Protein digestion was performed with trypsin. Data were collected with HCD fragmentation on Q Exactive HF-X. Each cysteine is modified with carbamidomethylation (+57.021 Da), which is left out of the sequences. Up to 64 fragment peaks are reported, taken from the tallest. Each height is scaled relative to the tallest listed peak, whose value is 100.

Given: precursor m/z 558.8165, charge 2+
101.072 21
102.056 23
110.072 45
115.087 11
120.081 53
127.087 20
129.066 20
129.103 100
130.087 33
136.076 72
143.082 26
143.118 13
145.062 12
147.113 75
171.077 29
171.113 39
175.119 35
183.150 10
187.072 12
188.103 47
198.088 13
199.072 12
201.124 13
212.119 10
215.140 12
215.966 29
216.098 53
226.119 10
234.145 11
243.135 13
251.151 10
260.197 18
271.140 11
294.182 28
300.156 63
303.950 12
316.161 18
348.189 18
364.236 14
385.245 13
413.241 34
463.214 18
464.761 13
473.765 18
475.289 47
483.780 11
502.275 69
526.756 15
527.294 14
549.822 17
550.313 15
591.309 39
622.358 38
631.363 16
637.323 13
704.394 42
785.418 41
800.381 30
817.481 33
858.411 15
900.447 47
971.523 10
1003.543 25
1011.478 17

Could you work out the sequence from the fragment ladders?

The precursor ion at m/z 558.8165 carries charge 2+, so its neutral mass is 1115.618 Da.

y ions in order from the C-terminus, measured from water plus a proton (19.018):
y1 147.113: +128.095 = K
y2 234.145: +87.032 = S
y3 348.189: +114.044 = N
y4 463.214: +115.025 = D
y5 591.309: +128.095 = K
y6 704.394: +113.085 = L/I
y7 817.481: +113.087 = L/I
y? 1003.543: +186.062 = maybe W, or A + D, or E + G; order not shown
From the final y ion to the full peptide (MH+): 113.08 = L/I

For the b series, read from the N-terminus and start from a proton (1.007):
b2 171.113: +170.106 = maybe A + V, or G + L/I; order not shown
b3 300.156: +129.043 = E
b4 413.241: +113.085 = L/I

Joining the ladders at b 171.113 and y 1003.543: 57.02 = G

The matched peptide is LGELLKDNSK, calculated mass 1115.619 Da. The ladders do not distinguish L from I.

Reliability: 99%
Peak identities: 129.103 y1-H2O; 147.113 y1; 502.275 y9(2+); 300.156 b3; 704.394 y6; 171.113 b2; 591.309 y5; 413.241 b4; 130.087 y1-NH3; 817.481 y7; 1003.543 y9; 102.056 immonium E; 348.189 y3; 463.214 y4; 473.765 y8(2+); 385.245 a4; 143.118 a2; 464.761 y8-H2O(2+); 234.145 y2